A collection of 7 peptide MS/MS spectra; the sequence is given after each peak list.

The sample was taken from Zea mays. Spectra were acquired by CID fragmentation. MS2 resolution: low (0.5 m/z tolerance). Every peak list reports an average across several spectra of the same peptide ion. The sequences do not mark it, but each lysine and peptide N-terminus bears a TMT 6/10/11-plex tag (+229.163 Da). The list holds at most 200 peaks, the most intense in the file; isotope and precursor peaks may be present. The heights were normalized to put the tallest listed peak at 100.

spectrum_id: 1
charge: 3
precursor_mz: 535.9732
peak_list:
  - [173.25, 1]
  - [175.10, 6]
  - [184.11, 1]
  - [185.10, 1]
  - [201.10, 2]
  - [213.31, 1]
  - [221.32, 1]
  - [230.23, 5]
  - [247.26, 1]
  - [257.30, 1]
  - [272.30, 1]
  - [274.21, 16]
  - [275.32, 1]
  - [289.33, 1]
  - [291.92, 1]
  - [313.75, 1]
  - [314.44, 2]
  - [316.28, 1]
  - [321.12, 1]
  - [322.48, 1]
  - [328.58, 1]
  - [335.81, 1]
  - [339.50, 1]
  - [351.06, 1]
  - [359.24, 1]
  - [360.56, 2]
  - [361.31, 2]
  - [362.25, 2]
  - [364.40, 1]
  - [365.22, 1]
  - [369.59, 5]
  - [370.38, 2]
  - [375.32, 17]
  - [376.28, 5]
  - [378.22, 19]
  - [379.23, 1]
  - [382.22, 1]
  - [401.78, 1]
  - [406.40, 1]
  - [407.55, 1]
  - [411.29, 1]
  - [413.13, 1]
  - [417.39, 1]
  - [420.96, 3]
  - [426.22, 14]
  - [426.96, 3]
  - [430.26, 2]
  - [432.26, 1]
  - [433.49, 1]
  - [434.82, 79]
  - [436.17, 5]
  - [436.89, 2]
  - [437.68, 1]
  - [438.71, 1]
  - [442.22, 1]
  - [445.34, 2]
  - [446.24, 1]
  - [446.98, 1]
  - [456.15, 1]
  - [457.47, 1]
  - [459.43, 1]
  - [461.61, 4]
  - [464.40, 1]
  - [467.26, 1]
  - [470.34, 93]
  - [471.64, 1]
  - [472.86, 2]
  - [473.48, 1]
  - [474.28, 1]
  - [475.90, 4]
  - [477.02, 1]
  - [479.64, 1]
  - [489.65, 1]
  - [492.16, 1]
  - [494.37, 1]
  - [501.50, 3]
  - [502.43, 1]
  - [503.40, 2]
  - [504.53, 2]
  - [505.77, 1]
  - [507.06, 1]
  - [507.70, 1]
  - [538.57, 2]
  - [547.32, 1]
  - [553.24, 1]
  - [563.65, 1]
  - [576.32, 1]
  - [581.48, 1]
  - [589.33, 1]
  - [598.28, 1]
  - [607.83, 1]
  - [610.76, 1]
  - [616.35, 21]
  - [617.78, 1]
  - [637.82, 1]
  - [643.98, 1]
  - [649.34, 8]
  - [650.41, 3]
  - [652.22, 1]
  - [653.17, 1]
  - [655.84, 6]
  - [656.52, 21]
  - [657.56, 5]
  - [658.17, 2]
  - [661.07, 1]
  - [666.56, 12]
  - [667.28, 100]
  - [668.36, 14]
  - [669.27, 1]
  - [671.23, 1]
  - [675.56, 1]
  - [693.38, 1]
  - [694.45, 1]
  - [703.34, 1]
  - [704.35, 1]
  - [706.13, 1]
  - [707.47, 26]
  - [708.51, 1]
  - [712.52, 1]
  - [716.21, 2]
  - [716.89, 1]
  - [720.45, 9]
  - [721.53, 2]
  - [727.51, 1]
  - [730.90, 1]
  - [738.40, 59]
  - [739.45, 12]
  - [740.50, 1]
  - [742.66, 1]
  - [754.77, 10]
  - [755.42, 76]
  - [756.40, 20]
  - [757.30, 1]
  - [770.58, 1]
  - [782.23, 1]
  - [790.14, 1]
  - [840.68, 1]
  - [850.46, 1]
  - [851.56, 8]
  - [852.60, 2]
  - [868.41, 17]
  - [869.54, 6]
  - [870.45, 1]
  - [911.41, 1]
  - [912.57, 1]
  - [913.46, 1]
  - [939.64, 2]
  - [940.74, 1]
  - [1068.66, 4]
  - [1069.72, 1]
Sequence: VTPEVIAEYTVR
Probability: 99%
Modifications: only the fixed ones | Bond coverage: 9 of 11 | From protein: Fructose-bisphosphate aldolase, cytoplasmic isozyme (P08440) | Residues whose order the peaks leave open: V1-T2, P3-E4
Ions assigned: y5 at 667.28 | b7++ at 470.34 | b6++ at 434.82 | b5 at 755.42 | y6 at 738.40 | b11-H2O++ at 707.47 | b9++ at 616.35 | b4 at 656.52 | b5 isotope at 756.40 | b5++ at 378.22 | b6 at 868.41 | y3 at 375.32 | y2 at 274.21 | y7++ at 426.22 | y5 isotope at 668.36 | y6 isotope at 739.45 | y6-H2O at 720.45 | y5-H2O at 649.34 | y7 at 851.56 | b6 isotope at 869.54 | y1 at 175.10 | y3 isotope at 376.28 | b4 isotope at 657.56 | y8++ at 475.90 | b8 at 1068.66 | b2 at 430.26 | y7 isotope at 852.60 | b7 at 939.64 | y6-H2O isotope at 721.53 | b8 isotope at 1069.72 | b7 isotope at 940.74

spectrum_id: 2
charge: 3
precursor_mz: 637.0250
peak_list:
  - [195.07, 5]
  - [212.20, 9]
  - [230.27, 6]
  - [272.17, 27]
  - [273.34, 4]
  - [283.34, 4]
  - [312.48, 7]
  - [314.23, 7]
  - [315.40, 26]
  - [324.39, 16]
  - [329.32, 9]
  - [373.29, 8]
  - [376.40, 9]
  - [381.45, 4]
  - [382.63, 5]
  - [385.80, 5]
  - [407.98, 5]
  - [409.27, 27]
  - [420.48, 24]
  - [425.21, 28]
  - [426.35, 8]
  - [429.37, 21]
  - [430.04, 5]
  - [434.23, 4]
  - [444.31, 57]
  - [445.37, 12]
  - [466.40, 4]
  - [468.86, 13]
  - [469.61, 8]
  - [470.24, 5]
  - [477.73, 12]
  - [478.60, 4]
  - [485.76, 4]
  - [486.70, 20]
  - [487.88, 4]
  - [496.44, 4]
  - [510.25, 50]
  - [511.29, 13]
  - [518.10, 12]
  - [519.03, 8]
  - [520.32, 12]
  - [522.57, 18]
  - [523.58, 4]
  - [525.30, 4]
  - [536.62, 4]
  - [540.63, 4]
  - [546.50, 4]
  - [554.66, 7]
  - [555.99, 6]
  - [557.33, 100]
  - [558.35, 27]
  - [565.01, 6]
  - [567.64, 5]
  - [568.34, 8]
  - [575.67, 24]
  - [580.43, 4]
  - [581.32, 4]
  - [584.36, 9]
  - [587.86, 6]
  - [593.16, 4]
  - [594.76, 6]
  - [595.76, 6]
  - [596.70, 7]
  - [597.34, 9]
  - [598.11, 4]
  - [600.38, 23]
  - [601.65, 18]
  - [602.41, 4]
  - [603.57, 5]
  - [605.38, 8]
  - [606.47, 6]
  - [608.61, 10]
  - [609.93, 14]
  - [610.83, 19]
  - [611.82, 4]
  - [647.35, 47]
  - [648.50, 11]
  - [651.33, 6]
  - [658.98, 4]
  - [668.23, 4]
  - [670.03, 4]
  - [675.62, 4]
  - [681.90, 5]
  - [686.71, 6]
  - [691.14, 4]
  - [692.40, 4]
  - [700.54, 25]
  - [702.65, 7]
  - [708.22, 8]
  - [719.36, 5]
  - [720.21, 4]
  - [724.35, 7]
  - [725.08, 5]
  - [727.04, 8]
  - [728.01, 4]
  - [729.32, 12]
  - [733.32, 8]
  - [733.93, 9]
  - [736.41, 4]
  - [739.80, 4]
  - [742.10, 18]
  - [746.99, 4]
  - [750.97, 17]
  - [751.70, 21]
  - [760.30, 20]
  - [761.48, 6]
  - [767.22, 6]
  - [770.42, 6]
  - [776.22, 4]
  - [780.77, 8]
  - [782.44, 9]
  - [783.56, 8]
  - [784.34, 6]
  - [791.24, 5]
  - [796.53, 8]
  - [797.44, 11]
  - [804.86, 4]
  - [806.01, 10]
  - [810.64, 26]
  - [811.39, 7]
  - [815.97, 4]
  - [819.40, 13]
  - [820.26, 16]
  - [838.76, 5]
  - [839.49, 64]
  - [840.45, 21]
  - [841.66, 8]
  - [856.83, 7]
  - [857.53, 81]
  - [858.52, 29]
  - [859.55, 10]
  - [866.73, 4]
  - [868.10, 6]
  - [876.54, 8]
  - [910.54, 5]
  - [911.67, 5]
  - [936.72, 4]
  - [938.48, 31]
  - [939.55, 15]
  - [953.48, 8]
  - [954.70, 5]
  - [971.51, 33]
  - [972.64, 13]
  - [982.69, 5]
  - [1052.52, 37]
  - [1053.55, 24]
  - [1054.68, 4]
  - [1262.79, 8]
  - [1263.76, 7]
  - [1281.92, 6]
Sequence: VDLAPGGVNPLHTHPR
Probability: 99%
Modifications: only the fixed ones | Bond coverage: 12 of 15 | Residues whose order the peaks leave open: A4-G6, P15-R16
Ions assigned: b3 at 557.33 | y7 at 857.53 | b7 at 839.49 | b2 at 444.31 | y4 at 510.25 | y5 at 647.35 | b9 at 1052.52 | y8 at 971.51 | b8 at 938.48 | y7 isotope at 858.52 | y2 at 272.17 | y3 at 409.27 | b3 isotope at 558.35 | b14-H2O++ at 810.64 | b12++ at 700.54 | b10++ at 575.67 | b9 isotope at 1053.55 | a4 at 600.38 | y7++ at 429.37 | y6 at 760.30 | b13-H2O++ at 742.10 | b13++ at 750.97 | b8 isotope at 939.55 | y8 isotope at 972.64 | y4 isotope at 511.29 | b14++ at 819.40 | b2 isotope at 445.37 | y5 isotope at 648.50 | b1 at 329.32 | b6 at 782.44 | b11 at 1262.79 | y14++ at 733.32 | b11 isotope at 1263.76 | y6 isotope at 761.48

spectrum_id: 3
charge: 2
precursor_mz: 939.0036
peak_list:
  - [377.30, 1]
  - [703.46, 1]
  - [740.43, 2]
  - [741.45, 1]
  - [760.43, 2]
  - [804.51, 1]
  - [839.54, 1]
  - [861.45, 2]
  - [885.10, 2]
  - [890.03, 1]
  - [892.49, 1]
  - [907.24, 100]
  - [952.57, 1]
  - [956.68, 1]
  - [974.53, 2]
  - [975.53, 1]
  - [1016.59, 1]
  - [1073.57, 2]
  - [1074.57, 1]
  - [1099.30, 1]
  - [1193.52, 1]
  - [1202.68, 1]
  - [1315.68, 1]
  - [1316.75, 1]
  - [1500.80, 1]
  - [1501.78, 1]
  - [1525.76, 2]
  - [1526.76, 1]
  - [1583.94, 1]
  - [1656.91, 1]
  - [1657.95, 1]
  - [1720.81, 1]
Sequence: M(+15.99)GQIEVLTGTQGEIR
Probability: 90%
Modifications: oxidation on M1 | Bond coverage: 1 of 14 | Residues whose order the peaks leave open: M1-L7, T8-R15
Ions assigned: b7 at 1016.59

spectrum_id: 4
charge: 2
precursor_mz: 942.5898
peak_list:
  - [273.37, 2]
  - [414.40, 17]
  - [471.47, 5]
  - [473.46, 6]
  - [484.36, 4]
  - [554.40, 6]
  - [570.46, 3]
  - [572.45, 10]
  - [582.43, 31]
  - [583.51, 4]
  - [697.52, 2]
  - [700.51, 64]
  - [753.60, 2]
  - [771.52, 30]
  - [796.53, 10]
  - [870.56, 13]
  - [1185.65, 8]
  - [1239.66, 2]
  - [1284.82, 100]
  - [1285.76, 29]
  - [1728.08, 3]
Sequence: ALSVPVFAVAPLNK
Probability: 99%
Modifications: only the fixed ones | Bond coverage: 8 of 13 | Residues whose order the peaks leave open: A1-L2, S3-V4, P11-K14
Ions assigned: y10 at 1284.82 | y4 at 700.51 | b4-H2O at 582.43 | y5 at 771.52 | y10 isotope at 1285.76 | b2 at 414.40 | y6 at 870.56 | b6 at 796.53 | a4 at 572.45 | y7++ at 471.47 | b4-H2O isotope at 583.51 | b3-NH3 at 484.36 | a1 at 273.37 | b5 at 697.52 | y5-H2O at 753.60

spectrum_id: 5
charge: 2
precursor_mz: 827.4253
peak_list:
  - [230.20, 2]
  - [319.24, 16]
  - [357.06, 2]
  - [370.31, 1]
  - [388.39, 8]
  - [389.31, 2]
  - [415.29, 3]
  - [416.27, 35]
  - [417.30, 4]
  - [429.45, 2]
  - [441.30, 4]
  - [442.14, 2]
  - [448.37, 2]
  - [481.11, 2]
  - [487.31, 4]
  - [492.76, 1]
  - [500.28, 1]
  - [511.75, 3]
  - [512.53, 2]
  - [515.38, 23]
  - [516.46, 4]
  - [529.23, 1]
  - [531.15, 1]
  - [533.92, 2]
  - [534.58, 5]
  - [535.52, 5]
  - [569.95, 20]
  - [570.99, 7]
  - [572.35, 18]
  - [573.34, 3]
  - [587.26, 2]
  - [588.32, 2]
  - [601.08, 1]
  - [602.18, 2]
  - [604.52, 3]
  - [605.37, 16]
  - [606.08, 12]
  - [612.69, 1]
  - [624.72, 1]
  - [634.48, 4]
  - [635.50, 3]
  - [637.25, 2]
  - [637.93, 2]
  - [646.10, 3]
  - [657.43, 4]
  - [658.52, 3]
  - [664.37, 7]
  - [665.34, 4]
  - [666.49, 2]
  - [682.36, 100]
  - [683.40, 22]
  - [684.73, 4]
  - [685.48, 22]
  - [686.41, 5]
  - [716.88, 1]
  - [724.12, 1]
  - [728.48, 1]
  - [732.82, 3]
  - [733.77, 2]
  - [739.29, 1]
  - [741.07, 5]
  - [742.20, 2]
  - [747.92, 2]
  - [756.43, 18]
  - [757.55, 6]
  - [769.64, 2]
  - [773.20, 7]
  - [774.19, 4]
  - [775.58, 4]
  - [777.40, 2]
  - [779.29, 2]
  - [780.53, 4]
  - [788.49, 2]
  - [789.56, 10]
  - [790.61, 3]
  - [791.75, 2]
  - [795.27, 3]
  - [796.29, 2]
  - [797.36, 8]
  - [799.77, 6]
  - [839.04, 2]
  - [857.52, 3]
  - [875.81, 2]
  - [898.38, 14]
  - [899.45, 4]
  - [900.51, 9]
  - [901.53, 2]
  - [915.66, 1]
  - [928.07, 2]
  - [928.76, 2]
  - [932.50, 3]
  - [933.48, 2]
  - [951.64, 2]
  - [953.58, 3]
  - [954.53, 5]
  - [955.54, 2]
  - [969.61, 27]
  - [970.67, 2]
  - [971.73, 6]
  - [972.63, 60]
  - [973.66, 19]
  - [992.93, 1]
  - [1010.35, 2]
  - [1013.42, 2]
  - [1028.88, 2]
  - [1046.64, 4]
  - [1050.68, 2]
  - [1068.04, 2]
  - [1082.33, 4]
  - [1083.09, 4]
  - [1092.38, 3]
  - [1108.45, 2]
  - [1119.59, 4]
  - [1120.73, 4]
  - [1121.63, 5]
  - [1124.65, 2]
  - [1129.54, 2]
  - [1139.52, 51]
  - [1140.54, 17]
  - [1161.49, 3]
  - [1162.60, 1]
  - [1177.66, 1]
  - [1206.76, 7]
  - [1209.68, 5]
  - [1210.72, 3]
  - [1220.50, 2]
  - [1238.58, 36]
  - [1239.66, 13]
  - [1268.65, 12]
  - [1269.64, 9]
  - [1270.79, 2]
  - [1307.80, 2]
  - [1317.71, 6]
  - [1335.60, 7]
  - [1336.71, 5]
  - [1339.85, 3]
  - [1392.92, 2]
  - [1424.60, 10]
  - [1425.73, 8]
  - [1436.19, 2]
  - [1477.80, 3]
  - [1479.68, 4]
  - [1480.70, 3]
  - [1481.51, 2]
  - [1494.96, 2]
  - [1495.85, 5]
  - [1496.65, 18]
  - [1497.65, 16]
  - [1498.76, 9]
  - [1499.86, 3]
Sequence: WVGLATDFSEGSR
Probability: 99%
Modifications: only the fixed ones | Bond coverage: 11 of 12 | Residues whose order the peaks leave open: G11-S12
Ions assigned: y6 at 682.36 | b7 at 972.63 | y11 at 1139.52 | y12 at 1238.58 | b1 at 416.27 | y9 at 969.61 | b2 at 515.38 | y6 isotope at 683.40 | b4 at 685.48 | b7 isotope at 973.66 | b5 at 756.43 | b3 at 572.35 | y11 isotope at 1140.54 | y3 at 319.24 | y8 at 898.38 | y12 isotope at 1239.66 | a1 at 388.39 | y7 at 797.36 | y6-H2O at 664.37 | b9 at 1206.76 | b10-H2O at 1317.71 | b5 isotope at 757.55 | b4 isotope at 686.41 | b7-H2O at 954.53 | y11-H2O at 1121.63 | b8 at 1119.59 | a4 at 657.43 | b1 isotope at 417.30 | b2 isotope at 516.46 | b12 at 1479.68 | y8 isotope at 899.45 | b8 isotope at 1120.73 | a2 at 487.31 | b3 isotope at 573.34 | b6 at 857.52 | b12 isotope at 1480.70 | y9 isotope at 970.67 | y7-H2O at 779.29 | y4 at 448.37 | b7-H2O isotope at 955.54

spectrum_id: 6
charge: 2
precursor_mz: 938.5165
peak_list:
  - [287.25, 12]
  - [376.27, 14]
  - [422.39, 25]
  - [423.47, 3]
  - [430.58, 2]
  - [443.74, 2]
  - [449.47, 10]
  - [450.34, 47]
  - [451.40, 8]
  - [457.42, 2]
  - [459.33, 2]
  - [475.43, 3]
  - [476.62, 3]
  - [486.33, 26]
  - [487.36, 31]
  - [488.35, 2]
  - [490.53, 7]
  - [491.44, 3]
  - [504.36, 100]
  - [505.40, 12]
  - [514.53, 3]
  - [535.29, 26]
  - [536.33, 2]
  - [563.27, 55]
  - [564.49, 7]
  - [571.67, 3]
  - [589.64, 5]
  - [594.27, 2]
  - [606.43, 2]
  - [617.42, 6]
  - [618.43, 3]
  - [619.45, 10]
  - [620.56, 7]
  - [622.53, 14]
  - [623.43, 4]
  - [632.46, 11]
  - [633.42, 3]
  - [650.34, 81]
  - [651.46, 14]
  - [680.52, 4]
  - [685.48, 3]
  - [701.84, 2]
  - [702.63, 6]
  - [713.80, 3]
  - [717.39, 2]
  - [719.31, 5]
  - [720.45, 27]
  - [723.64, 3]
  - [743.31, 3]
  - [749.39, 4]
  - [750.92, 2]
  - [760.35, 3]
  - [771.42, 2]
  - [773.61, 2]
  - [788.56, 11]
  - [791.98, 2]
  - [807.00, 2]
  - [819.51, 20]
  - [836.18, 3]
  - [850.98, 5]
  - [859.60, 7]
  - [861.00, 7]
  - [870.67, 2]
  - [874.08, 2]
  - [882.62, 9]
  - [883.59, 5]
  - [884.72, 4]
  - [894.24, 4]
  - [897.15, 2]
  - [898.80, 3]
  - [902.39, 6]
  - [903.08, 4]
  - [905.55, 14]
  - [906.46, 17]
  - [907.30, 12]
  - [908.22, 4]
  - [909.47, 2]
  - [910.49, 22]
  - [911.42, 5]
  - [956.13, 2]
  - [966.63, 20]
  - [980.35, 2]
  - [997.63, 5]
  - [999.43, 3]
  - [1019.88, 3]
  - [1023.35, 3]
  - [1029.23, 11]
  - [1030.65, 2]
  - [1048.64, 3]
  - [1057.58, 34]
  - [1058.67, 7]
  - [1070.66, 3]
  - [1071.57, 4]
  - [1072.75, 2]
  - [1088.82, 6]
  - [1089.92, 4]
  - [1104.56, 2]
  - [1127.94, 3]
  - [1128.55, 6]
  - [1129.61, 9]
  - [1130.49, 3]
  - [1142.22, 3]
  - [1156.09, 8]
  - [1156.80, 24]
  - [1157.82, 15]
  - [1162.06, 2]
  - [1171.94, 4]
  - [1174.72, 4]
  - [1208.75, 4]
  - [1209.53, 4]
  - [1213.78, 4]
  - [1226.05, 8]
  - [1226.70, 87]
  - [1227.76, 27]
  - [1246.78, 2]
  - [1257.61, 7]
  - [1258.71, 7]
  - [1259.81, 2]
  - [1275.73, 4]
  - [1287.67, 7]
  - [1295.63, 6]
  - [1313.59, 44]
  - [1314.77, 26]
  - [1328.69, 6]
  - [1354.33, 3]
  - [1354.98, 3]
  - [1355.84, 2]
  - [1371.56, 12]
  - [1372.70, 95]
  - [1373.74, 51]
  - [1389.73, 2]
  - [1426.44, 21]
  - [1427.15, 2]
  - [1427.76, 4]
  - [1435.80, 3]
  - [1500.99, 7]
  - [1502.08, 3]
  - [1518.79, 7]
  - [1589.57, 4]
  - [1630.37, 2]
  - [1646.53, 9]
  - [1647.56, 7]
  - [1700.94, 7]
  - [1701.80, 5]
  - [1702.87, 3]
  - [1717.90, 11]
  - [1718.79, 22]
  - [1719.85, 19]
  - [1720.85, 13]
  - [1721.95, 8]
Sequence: GYISPYFVTDQK
Probability: 99%
Modifications: only the fixed ones | Bond coverage: 11 of 11 | Residues whose order the peaks leave open: none
Ions assigned: y2 at 504.36 | b10 at 1372.70 | y8 at 1226.70 | b4 at 650.34 | b3 at 563.27 | b10 isotope at 1373.74 | b2 at 450.34 | y9 at 1313.59 | b7 at 1057.58 | y2-NH3 at 487.36 | y4 at 720.45 | y8 isotope at 1227.76 | y2-H2O at 486.33 | a3 at 535.29 | y9 isotope at 1314.77 | a2 at 422.39 | b6 at 910.49 | y6 at 966.63 | y5 at 819.51 | y1 at 376.27 | b4 isotope at 651.46 | b1 at 287.25 | y2 isotope at 505.40 | b4-H2O at 632.46 | y3 at 619.45 | y7 at 1129.61 | b2 isotope at 451.40 | b7 isotope at 1058.67 | b9 at 1257.61 | b6 isotope at 911.42 | y8-H2O at 1208.75 | b4-H2O isotope at 633.42 | y7 isotope at 1130.49 | y2-NH3 isotope at 488.35

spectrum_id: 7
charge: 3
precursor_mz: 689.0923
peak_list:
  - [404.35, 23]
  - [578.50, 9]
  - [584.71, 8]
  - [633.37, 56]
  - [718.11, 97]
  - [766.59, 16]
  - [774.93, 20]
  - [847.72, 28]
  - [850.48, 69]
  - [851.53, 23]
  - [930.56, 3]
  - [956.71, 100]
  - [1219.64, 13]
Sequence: SSLDAFQQILKK
Probability: 90%
Modifications: only the fixed ones | Bond coverage: 4 of 11 | Residues whose order the peaks leave open: S1-S2, D4-F6, Q7-I9, L10-K12
Ions assigned: b6 at 850.48 | b2 at 404.35 | b6 isotope at 851.53 | y9++ at 774.93 | b9 at 1219.64